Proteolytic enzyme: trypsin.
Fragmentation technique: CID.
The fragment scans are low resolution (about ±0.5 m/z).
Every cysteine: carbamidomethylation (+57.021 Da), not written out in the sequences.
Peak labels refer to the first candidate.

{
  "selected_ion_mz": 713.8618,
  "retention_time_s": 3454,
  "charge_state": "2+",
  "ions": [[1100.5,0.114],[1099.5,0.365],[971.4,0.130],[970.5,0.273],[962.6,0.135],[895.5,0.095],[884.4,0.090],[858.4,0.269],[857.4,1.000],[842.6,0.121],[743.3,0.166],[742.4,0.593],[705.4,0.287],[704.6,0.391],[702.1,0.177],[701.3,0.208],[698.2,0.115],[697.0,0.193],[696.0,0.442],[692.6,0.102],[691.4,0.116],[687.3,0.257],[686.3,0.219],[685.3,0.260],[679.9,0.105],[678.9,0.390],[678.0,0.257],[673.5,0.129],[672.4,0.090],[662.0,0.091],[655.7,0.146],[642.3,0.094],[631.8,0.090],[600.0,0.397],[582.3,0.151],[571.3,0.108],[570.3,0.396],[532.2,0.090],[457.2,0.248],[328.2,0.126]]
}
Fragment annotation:
- y4, 532.2
- y6 +PI, 742.4
- y7 +D, 857.4
- y8 +I, 970.5
- y9 +E, 1099.5
- y10^2 +V, 600.0
- b3 +DLV, 328.2
- b4 +E, 457.2
- b5 +I, 570.3
- b6 +D, 685.3
- b8 +PI, 895.5
- precursor-H2O^2, 704.6
- b5+i, 571.3
- y6+i, 743.3
- y7+i, 858.4
- y8+i, 971.4
- y9+i, 1100.5
Likeliest peptide: DLVEIDPINNER
Reliability: 99%
Mods: none
Chemical formula: C60H99N17O23
Monoisotopic mass: 1425.7100 Da
Precursor error: -0.6 ppm
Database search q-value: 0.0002
Neutral mass: 1425.709 Da
Order not shown by the fragments: D1-L2, P7-I8, N9-R12